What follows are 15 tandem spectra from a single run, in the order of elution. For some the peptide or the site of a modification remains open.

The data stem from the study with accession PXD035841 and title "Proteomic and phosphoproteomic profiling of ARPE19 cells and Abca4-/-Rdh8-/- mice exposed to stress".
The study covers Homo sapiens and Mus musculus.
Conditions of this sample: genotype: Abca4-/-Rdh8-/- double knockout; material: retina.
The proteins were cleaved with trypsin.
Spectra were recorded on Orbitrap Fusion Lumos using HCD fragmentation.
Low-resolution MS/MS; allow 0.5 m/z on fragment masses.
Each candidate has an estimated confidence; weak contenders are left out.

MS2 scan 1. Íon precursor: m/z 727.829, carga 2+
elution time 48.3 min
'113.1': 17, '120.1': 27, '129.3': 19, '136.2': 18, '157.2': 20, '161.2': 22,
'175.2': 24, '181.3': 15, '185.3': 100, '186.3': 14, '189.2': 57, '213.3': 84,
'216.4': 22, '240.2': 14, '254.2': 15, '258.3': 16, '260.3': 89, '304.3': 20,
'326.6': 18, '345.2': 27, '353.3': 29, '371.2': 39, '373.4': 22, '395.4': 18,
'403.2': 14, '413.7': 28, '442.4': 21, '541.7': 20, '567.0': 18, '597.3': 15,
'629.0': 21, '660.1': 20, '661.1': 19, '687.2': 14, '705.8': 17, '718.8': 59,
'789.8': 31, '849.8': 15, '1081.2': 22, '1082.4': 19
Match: GMALYEEEQ[+0.9840]VER [moderate, 65%]; else GMALYEEEQVER picked at isotope +1 [very low, 20%]
Either deamidation, or the instrument picked a heavier isotope.
Labelled peaks, assuming the first: [(136.2, "immonium Y"), (157.2, "y1-18"), (161.2, "a2"), (175.2, "y1"), (189.2, "b2"), (260.3, "b3"), (304.3, "y2"), (345.2, "a4"), (373.4, "b4"), (403.2, "y3"), (718.8, "precursor-18(2+)")]

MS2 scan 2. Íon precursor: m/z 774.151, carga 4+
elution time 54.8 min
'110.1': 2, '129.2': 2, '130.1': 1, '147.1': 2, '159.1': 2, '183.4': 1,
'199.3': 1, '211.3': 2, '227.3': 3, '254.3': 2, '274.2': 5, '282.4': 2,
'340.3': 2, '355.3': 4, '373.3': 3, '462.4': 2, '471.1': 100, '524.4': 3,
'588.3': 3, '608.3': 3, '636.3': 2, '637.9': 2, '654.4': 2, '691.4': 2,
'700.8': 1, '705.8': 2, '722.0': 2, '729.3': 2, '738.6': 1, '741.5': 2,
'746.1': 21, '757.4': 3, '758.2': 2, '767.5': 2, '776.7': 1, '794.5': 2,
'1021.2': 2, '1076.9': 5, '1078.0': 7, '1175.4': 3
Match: IPEQSVLLLHAC[+57.0215]AHNPTGVDPRPEQWK picked at isotope +1 [low, 55%]; else IPEQSVLLLHAC[+57.0215]AHNPTGVDPRPEQ[+0.9840]WK [very low, 30%]
Labelled peaks, assuming the first: [(471.1, "y7(2+)"), (767.5, "b7"), (1076.9, "b20(2+)")]

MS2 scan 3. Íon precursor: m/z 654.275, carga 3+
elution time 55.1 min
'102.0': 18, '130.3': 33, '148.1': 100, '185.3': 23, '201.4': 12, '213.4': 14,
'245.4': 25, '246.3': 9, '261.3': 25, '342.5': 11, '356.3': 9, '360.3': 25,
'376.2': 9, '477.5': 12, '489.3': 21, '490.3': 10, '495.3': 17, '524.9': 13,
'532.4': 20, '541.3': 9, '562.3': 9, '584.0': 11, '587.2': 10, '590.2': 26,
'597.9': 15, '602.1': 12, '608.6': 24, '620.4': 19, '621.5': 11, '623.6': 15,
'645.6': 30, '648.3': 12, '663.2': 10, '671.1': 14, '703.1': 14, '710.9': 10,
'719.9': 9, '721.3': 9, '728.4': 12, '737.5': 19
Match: EIHDLEQTNMEDEDIE picked at isotope +1 [high, 85%]
Organism: Mus musculus
Labelled peaks: [(130.3, "y1-18"), (148.1, "y1"), (261.3, "y2"), (376.2, "y3"), (495.3, "b4"), (608.6, "b5"), (620.4, "y5"), (648.3, "precursor-18(3+)"), (671.1, "b11(2+)"), (728.4, "b12(2+)"), (737.5, "b6")]

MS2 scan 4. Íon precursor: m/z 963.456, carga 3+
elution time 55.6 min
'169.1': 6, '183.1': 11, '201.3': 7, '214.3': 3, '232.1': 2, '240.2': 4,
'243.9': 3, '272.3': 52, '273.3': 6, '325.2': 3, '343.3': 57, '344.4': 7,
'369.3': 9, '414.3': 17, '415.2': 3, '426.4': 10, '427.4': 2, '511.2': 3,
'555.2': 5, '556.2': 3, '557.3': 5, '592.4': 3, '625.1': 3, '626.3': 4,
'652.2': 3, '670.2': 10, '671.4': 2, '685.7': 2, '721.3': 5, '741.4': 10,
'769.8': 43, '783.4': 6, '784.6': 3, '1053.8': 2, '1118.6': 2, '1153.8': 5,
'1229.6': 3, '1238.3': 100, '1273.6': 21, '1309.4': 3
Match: [+43.0058]-SAAAAPAAEGEDAPVPPSSEKEPEMPGPR [very low, 30%]
Labelled peaks: [(272.3, "y2"), (426.4, "y4"), (427.4, "y4 isotope"), (557.3, "y5"), (769.8, "y14(2+) or y22(3+)"), (1153.8, "y22(2+)")]

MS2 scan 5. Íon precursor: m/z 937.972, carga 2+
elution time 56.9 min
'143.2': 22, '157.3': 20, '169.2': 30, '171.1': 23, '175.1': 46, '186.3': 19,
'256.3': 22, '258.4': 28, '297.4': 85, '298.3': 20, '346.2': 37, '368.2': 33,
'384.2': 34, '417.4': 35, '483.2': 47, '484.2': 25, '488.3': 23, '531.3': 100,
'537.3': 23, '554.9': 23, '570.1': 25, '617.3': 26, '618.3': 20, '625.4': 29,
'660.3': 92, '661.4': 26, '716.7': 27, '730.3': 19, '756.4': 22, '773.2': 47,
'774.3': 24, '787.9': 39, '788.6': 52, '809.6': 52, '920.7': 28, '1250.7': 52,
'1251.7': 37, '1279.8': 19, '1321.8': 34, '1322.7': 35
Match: GLSPAQADSQFLENAK[+43.0058]R [high, 90%]
Labelled peaks: [(143.2, "a2"), (171.1, "b2"), (175.1, "y1"), (346.2, "y2"), (417.4, "y3"), (531.3, "y4"), (537.3, "b6-17"), (625.4, "b7"), (660.3, "y5"), (661.4, "y5 isotope"), (756.4, "y6-17"), (809.6, "y14(2+)"), (920.7, "y7"), (1250.7, "y10"), (1251.7, "y10 isotope"), (1321.8, "y11"), (1322.7, "y11 isotope")]

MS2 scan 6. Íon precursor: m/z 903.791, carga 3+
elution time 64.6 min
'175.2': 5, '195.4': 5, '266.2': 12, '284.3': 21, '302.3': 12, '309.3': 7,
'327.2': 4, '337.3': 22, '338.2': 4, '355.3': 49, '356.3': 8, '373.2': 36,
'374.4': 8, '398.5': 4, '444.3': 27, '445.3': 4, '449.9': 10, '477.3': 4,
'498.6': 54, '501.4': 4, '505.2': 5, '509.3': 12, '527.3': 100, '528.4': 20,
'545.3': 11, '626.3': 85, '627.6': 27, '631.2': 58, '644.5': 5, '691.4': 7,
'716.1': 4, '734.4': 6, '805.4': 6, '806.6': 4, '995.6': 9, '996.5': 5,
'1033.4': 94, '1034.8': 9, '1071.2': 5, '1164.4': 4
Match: none found

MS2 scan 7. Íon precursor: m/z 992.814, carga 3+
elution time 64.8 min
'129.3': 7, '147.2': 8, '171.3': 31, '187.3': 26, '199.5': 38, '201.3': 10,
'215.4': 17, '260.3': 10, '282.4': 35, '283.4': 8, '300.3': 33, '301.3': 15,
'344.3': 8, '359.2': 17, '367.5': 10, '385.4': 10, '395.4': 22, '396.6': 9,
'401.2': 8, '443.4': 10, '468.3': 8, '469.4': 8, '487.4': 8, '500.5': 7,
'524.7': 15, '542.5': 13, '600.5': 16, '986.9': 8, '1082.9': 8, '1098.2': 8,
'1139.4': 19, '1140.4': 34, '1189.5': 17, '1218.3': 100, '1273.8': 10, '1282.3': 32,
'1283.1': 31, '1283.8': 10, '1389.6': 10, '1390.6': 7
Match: VVTIEGVDSN[+0.9840]MC[+57.0215]C[+57.0215]GTHVSNLSDLQVIK [very low, 30%]; else VVTIEGVDSNMC[+57.0215]C[+57.0215]GTHVSNLSDLQVIK picked at isotope +1 [very low, 25%]; else VVTIEGVDSNMC[+57.0215]C[+57.0215]GTHVSN[+0.9840]LSDLQVIK [very low, 25%]
Labelled peaks, assuming the first: [(129.3, "y1-18"), (147.2, "y1"), (171.3, "a2"), (199.5, "b2"), (260.3, "y2"), (282.4, "b3-18"), (300.3, "b3"), (359.2, "y3"), (385.4, "a4"), (395.4, "b4-18"), (469.4, "y4-18"), (487.4, "y4"), (542.5, "b5"), (600.5, "y5"), (1082.9, "y19(2+)"), (1140.4, "y20(2+)"), (1189.5, "b22(2+) or y21(2+)"), (1218.3, "y22(2+)"), (1273.8, "y23-18(2+)"), (1282.3, "y23(2+)"), (1389.6, "y25(2+)")]

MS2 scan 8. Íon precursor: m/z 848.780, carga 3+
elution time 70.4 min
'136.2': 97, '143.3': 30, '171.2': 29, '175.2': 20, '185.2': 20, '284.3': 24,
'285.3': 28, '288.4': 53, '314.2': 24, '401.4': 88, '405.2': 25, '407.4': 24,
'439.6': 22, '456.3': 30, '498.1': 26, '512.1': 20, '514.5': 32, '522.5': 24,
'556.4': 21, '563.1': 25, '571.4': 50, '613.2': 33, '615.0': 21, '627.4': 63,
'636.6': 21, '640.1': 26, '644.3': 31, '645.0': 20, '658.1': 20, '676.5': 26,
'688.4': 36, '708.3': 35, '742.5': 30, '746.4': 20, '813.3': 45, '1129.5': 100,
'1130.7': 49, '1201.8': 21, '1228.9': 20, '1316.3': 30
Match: AAGIIHLGATSC[+57.0215]YVGDNTDLIILR picked at isotope +1 [moderate, 75%]; else AAGIIHLGATSC[+57.0215]YVGDN[+0.9840]TDLIILR [very low, 5%]
Either deamidation, or the instrument picked a heavier isotope.
Labelled peaks, assuming the first: [(136.2, "immonium Y"), (143.3, "b2"), (175.2, "y1"), (285.3, "a4"), (288.4, "y2"), (401.4, "y3"), (514.5, "y4"), (563.1, "b6"), (615.0, "y11(2+)"), (627.4, "y5"), (676.5, "b7"), (708.3, "b14(2+)"), (742.5, "y6"), (1129.5, "y10"), (1228.9, "y11")]

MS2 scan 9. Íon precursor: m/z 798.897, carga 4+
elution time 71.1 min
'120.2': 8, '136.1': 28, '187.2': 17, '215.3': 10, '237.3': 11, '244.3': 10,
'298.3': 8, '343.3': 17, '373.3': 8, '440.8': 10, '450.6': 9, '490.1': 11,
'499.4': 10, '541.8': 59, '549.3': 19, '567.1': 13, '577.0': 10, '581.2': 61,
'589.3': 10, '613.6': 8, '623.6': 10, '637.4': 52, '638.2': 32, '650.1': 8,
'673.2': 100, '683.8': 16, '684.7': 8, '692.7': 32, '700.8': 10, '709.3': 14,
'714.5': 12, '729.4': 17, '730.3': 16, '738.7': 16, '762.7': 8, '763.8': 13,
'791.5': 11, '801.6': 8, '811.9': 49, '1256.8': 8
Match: SPEEGAETPVYLALLPPDAEGPHGQFVQ[+0.9840]DK [very low, 30%]
Labelled peaks: [(120.2, "immonium F"), (136.1, "immonium Y"), (373.3, "y3-18"), (490.1, "y4"), (499.4, "b10(2+)"), (541.8, "y15(3+)"), (637.4, "y5"), (729.4, "b14(2+)"), (801.6, "b8"), (811.9, "y15(2+)"), (1256.8, "b12-17")]

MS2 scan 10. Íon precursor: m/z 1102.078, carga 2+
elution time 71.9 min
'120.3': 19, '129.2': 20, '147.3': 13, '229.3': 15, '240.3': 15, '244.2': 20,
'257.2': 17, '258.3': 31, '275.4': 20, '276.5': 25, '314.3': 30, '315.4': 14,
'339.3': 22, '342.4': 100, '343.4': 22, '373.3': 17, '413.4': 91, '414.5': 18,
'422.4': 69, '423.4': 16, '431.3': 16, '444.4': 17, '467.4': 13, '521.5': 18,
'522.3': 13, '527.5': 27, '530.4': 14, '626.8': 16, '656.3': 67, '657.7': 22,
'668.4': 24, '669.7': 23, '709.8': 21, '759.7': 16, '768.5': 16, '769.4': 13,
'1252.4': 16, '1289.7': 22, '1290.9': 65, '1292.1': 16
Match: [+43.0058]-ADLANEEKPAVAPSVFVFQK [low, 50%]
Labelled peaks: [(120.3, "immonium F"), (129.2, "y1-18"), (147.3, "y1"), (257.2, "y2-18"), (258.3, "y2-17"), (275.4, "y2"), (422.4, "y3"), (423.4, "y3 isotope"), (521.5, "y4"), (657.7, "b6"), (668.4, "y5"), (709.8, "y13(2+)"), (768.5, "b7-18"), (1289.7, "y12")]

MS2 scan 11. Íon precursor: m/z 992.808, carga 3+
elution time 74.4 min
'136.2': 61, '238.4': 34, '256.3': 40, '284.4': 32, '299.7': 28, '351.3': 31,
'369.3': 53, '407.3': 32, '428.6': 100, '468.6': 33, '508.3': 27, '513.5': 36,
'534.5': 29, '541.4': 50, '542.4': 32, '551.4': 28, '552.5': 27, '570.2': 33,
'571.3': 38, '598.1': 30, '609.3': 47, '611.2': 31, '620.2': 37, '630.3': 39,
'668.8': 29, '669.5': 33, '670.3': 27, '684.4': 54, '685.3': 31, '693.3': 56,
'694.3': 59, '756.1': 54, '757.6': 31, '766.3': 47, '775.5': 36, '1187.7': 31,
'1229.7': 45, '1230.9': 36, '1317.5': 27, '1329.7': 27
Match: no confident match

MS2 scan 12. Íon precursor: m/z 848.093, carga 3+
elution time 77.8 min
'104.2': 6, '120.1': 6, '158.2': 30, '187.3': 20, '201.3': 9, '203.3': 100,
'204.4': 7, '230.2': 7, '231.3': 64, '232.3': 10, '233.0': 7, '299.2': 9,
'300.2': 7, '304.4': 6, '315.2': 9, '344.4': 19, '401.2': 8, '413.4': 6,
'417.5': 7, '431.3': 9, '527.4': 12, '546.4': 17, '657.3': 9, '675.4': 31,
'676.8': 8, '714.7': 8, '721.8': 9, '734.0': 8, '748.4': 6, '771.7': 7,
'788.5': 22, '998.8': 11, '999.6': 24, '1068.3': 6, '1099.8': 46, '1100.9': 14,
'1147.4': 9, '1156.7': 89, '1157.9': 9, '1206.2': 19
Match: MVISNPAATHQ[+0.9840]DIDFLIEEIER [low, 55%]; else MVISNPAATHQDIDFLIEEIER picked at isotope +1 [very low, 20%]; else MVISN[+0.9840]PAATHQDIDFLIEEIER [very low, 5%]
Labelled peaks, assuming the first: [(120.1, "immonium F"), (158.2, "y1-17"), (203.3, "a2"), (231.3, "b2"), (304.4, "y2"), (344.4, "b3"), (413.4, "b4-18"), (417.5, "y3"), (431.3, "b4"), (527.4, "b5-18"), (546.4, "y4"), (675.4, "y5"), (734.0, "y19(3+)"), (788.5, "y6"), (1099.8, "y19(2+)"), (1156.7, "y20(2+)"), (1206.2, "y21(2+)")]

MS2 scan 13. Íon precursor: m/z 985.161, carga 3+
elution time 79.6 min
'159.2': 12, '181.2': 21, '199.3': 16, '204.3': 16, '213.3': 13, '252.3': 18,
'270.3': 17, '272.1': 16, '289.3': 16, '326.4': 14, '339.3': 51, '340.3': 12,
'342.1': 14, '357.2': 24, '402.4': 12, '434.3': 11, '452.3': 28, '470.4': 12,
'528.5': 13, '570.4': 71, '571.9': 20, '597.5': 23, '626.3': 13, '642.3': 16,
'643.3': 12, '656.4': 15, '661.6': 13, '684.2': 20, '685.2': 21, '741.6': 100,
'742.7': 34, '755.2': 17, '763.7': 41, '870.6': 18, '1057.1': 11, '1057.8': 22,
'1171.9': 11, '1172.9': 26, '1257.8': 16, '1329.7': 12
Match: LDLWNLNNDTEVPTASISVEGNPALNR picked at isotope +1 [very low, 20%]; else LDLWNLNN[+0.9840]DTEVPTASISVEGNPALNR [very low, 20%]; else LDLWN[+0.9840]LNNDTEVPTASISVEGNPALNR [very low, 15%]; else LDLWNLN[+0.9840]NDTEVPTASISVEGNPALNR [very low, 15%]
Labelled peaks, assuming the first: [(159.2, "immonium W"), (272.1, "y2-17"), (289.3, "y2"), (342.1, "b3"), (402.4, "y3"), (570.4, "y5"), (642.3, "b5"), (684.2, "y6"), (741.6, "y7"), (742.7, "y7 isotope"), (763.7, "y15(2+)"), (870.6, "y8")]

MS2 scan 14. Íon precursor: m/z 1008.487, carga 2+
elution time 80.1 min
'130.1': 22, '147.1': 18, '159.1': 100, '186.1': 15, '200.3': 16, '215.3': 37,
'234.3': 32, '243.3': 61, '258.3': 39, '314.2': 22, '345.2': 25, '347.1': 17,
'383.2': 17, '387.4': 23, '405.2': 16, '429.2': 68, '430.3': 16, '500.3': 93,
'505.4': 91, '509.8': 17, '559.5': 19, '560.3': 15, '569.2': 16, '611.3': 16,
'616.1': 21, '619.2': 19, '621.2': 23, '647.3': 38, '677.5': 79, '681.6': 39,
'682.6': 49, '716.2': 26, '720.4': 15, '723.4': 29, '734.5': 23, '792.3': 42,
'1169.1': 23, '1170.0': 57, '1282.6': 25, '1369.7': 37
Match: LEWAFSLYDVDGN[+0.9840]GTISK [high, 95%]
Labelled peaks: [(130.1, "y1-17"), (147.1, "y1"), (159.1, "immonium W"), (215.3, "a2"), (234.3, "y2"), (243.3, "b2"), (347.1, "y3"), (429.2, "b3"), (430.3, "b3 isotope"), (500.3, "b4"), (505.4, "y5"), (619.2, "a5"), (647.3, "b5"), (677.5, "y7"), (734.5, "b6"), (792.3, "y8"), (1282.6, "y12"), (1369.7, "y13")]

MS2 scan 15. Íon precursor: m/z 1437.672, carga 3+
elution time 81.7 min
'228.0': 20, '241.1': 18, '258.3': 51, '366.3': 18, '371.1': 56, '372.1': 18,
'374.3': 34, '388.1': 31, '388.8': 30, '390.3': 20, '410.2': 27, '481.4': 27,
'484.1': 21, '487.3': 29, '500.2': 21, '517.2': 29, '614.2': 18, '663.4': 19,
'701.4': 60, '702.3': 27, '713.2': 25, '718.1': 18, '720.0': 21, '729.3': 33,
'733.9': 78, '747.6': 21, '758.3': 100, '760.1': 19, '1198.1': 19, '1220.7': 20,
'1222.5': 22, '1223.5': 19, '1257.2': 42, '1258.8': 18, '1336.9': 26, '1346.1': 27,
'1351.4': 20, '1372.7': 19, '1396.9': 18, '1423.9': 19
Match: EMQENDASM[+15.9949]QNVVFDYLHATAFQGTPLAQAVEGPSENVR picked at isotope +1 [very low, 10%]; else EMQENDASM[+15.9949]QNVVFDYLHATAFQ[+0.9840]GTPLAQAVEGPSENVR [very low, 10%]; else EMQENDASM[+15.9949]QNVVFDYLHATAFQGTPLAQ[+0.9840]AVEGPSENVR [very low, 10%]; else EMQENDASM[+15.9949]QN[+0.9840]VVFDYLHATAFQGTPLAQAVEGPSENVR [very low, 5%]
Labelled peaks, assuming the first: [(371.1, "b3-18 or y3-17"), (374.3, "b6(2+)"), (388.1, "y3"), (388.8, "b3"), (500.2, "y4-17 or b4-18"), (517.2, "y4"), (614.2, "b5-18"), (701.4, "y6"), (702.3, "y6 isotope"), (729.3, "b6-18"), (733.9, "y14(2+)"), (758.3, "y7")]